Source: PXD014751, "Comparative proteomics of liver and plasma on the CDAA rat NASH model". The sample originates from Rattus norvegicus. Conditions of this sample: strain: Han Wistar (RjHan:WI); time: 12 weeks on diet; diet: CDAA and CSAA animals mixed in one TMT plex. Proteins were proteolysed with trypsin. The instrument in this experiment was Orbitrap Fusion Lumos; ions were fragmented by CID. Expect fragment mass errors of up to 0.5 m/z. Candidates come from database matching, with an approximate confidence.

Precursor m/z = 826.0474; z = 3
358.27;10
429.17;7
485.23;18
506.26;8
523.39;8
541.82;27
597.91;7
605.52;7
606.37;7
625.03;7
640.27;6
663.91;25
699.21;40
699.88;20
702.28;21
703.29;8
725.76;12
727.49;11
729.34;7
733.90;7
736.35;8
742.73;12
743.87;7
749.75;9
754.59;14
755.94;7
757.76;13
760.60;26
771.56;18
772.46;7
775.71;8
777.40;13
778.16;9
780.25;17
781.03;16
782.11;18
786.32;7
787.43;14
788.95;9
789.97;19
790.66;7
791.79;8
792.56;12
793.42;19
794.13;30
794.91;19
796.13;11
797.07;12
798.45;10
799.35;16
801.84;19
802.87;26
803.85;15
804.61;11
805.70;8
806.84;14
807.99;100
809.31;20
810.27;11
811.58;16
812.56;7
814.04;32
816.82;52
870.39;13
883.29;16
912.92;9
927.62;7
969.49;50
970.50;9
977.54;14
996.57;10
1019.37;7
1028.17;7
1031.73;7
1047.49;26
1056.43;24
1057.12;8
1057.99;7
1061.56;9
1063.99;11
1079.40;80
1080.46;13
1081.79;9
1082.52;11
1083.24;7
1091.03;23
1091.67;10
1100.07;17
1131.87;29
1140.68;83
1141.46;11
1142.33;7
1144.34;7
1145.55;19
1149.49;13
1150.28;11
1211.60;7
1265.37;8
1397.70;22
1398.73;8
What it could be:
#1 (+229.16)-TENQPAVLEDAPDNTETGSVC(+57.02) (good)
Mods: a TMT 6/10/11-plex tag on the N-terminus and carbamidomethylation on C21; Formula: C98[13C]4H163N26[15N]O42S; Explained intensity: 31%; From protein: Solute carrier family 23 member 1 (Slc23a1, Q9WTW7); Protein positions: 581-601
Marked peaks:
- 1140.68: b20-H2O++
- 1079.40: y10
- 969.49: b7
- 699.21: b11++
- 663.91: b10++
- 1056.43: b18++
- 1397.70: b11
- 702.28: b4
- 1100.07: b19++
- 799.35: b5
- 977.54: b16++
- 870.39: b6
- 1080.46: y10 M+1
- 1149.49: b20++
- 1082.52: b8
- 912.92: b15++
- 970.50: b7 M+1
- 1265.37: y12
- 1398.73: b11 M+1
- 523.39: y5
- 703.29: b4 M+1
- 1211.60: b9
- 1028.17: b17++